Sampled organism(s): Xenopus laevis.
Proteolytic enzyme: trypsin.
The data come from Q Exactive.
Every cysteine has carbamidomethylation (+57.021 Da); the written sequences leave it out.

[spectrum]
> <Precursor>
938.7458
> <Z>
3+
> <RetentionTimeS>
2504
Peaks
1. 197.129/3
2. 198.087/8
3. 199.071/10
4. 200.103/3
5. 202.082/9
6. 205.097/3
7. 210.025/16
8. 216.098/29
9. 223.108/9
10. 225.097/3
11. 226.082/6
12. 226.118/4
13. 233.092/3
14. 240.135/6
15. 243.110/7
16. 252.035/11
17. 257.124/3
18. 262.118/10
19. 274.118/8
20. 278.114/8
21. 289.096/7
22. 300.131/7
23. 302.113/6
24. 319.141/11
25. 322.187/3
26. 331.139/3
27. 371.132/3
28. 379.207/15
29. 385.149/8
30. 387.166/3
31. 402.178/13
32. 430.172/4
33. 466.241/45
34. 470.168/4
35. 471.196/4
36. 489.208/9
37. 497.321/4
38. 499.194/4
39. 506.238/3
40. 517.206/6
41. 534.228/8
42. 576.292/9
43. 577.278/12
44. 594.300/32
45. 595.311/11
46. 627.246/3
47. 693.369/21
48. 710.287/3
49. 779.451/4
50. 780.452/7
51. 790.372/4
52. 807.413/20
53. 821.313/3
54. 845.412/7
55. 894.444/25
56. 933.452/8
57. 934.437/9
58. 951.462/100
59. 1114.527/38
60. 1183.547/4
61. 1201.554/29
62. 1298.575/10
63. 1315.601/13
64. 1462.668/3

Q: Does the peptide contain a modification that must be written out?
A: Negative.

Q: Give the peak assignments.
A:
y2 +FR: 322.187
y3 +G: 379.207
y4 +S: 466.241
y5 +Q: 594.300
y6 +V: 693.369
y7 +N: 807.413
y8 +S: 894.444
y9 +G: 951.462
y10 +Y: 1114.527
y11 +S: 1201.554
y12 +N: 1315.601
y13 +F: 1462.668
b2 +SQ: 216.098
b4 +NG: 387.166
b5 +F: 534.228
y5-H2O: 576.292
y5-NH3: 577.278
y9-H2O: 933.452
y9-NH3: 934.437
y11-H2O: 1183.547
y12-NH3: 1298.575
b2-H2O: 198.087
b2-NH3: 199.071
b5-NH3: 517.206
a5: 506.238
internal AQ: 200.103
internal NS: 202.082
internal GF: 205.097
internal QN: 243.110
internal GAQ: 257.124
internal NF: 262.118
internal NY: 278.114
internal QNG: 300.131
internal NGF: 319.141

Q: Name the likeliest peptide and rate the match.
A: SQNGFGAQNYNGNFNSYGSNVQSGFR
How sure: 99%
Alternatives: none

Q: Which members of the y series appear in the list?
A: y2, y3, y4, y5, y6, y7, y8, y9, y10, y11, y12 and y13.

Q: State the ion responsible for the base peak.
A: m/z 951.462 is y9: the last 9 residues (GSNVQSGFR), charge 1+.

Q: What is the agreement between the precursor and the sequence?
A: The expected m/z is 938.7466, making the error -0.8 ppm.